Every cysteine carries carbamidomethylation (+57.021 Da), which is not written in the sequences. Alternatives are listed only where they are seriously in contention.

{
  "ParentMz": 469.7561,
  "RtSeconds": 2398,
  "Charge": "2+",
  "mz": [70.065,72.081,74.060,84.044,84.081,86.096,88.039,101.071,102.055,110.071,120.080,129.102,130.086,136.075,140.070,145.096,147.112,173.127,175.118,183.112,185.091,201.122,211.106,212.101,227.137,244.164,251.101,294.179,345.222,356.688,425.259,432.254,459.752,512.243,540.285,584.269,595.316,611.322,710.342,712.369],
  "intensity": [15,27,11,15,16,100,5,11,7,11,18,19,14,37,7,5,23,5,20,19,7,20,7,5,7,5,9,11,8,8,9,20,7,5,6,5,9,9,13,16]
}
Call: [+42.0106]-AITADHIR
Match probability: 0.99
Calculated mass: 937.4981 Da; Bond coverage: 5 of 7
Annotation:
  74.060 immonium T
  86.096 immonium L/I
  88.039 immonium D
  110.071 immonium H
  175.118 y1
  227.137 b2
  356.688 y6^2+
  425.259 y3
  540.285 y4
  611.322 y5
  712.369 y6

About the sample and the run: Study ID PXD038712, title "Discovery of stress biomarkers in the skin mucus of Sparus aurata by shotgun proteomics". Sample from Sparus aurata. Conditions of this sample: material: skin mucus; treatment: hypoxia. Proteins were subjected to digestion with trypsin. Measured on Q Exactive.